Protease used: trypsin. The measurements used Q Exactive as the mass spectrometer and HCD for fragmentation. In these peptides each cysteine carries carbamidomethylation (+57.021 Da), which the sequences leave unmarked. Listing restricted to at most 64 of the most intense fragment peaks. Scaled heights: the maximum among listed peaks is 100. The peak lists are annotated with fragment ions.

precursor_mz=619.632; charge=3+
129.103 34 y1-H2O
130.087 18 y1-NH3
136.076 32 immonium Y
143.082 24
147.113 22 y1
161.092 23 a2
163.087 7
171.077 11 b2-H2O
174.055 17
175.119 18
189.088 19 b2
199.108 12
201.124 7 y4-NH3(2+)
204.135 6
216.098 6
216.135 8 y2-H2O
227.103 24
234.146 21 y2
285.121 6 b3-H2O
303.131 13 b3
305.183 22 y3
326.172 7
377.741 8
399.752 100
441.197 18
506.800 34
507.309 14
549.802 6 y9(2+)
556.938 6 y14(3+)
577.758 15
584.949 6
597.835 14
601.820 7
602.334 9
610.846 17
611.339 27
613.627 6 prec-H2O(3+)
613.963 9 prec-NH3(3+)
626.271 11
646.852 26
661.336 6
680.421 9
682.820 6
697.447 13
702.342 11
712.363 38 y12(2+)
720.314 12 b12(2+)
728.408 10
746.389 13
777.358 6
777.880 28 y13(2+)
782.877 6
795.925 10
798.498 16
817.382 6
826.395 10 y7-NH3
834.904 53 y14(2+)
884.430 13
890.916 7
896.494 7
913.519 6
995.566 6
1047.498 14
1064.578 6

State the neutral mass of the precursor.
(m/z − 1.00728) × 3 = 1855.874 Da.

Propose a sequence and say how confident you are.
STNMMGHRVDYFIASK
Confidence: firm, 99%